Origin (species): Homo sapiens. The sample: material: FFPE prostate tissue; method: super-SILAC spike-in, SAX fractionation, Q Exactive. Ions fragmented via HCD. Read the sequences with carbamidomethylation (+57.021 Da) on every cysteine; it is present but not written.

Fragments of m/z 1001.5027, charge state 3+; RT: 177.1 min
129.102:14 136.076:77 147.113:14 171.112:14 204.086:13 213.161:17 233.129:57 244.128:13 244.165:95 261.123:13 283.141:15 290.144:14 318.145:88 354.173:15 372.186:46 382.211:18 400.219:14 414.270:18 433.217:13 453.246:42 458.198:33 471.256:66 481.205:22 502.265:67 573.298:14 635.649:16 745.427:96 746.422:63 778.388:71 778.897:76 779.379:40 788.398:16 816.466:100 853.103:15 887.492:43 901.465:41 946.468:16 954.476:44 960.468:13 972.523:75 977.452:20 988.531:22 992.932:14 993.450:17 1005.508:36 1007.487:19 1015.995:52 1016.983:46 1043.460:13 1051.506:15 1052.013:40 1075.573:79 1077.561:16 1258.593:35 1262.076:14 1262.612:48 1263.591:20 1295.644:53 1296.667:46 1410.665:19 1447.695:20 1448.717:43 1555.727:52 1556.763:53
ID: VGATAAPGYIAPGYGTPYGYSTAAPAYGLPK
Confidence: 99%
Calculated mass: 3001.4862 Da; Mass error: +0.0 ppm; Matched intensity: 57%; Protein match: Spermatid perinuclear RNA-binding protein (STRBP, Q96SI9); Location: 621-651; Species: Homo sapiens; Neutral mass: 3001.486 Da
Fragment ions: {"147.113": "y1 +K", "244.165": "y2 +P", "414.270": "y4 +GL", "745.427": "y7 +PAY", "816.466": "y8 +A", "887.492": "y9 +A", "988.531": "y10 +T", "1075.573": "y11 +S", "1295.644": "y13 +GY", "778.388": "y15^2+ +PY", "1015.995": "y20^2+", "1051.506": "y21^2+ +A", "400.219": "b5", "471.256": "b6 +A", "788.398": "b9 +PGY", "901.465": "b10 +I", "972.523": "b11 +A", "1447.695": "b16", "1007.487": "y20-NH3^2+", "382.211": "b5-H2O", "453.246": "b6-H2O", "129.102": "a2", "171.112": "GL internal", "233.129": "PY-CO internal", "244.128": "ATA internal", "261.123": "PY internal", "318.145": "PGY internal", "481.205": "PYGY internal", "502.265": "PGYIA internal", "136.076": "imm(Y)"}